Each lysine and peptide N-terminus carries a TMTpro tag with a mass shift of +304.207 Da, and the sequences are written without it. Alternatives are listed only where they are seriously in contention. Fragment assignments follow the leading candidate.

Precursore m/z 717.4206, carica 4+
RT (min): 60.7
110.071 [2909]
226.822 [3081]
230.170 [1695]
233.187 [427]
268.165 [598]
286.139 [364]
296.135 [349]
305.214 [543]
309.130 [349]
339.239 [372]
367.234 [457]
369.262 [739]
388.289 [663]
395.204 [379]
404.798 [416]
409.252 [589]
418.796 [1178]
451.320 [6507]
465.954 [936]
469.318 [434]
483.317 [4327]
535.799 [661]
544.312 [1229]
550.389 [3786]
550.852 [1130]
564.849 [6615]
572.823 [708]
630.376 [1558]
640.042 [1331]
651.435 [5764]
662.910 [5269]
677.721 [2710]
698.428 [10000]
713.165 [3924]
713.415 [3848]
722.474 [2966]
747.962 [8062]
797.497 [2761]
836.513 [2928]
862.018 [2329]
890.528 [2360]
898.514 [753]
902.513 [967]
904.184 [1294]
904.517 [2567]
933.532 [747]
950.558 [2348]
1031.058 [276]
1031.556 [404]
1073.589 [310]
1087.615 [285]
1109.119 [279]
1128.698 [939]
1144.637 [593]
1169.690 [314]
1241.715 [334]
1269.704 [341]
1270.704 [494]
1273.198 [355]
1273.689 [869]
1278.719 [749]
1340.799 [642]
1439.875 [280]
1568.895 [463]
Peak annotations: 110.071 (imm(H)), 268.165 (int(PVA)), 286.139 (int(VEG)), 305.214 (whole tag), 309.130 (int(GHN)), 367.234 (int(PVAV)), 369.262 (b(1)²⁺), 418.796 (b(2)²⁺), 451.320 (y(1)), 483.317 (b(3)²⁺), 535.799 (y(7)-NH3²⁺), 544.312 (y(7)²⁺), 550.389 (y(2)), 564.849 (b(4)²⁺), 572.823 (y(8)²⁺), 651.435 (y(3)), 662.910 (b(6)²⁺), 677.721 (b(13)³⁺), 698.428 (b(7)²⁺), 713.165 (parent-NH3⁴⁺), 713.415 (parent-NH3⁴⁺ iso1), 722.474 (y(4)), 747.962 (b(8)²⁺), 797.497 (b(9)²⁺), 836.513 (y(5)), 862.018 (b(10)²⁺), 890.528 (b(11)²⁺), 933.532 (y(6)-NH3), 950.558 (y(6)), 1087.615 (y(7)), 1128.698 (b(4)), 1144.637 (y(8)), 1273.689 (y(9))
Possible sequences:
* KVEYPVAVVEGHNNATVK (secure, 99%)
Elemental formula: C111[13C]21H215N27[15N]6O36
Monoisotopic mass: 2865.6534 Da
Precursor error: -0.0 ppm
Matched intensity: 79%
Backbone bonds with an ion: 16 of 17
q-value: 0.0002
Residues the ladder does not order: P5-V6

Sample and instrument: Digested with trypsin. MS used: Orbitrap Fusion Lumos.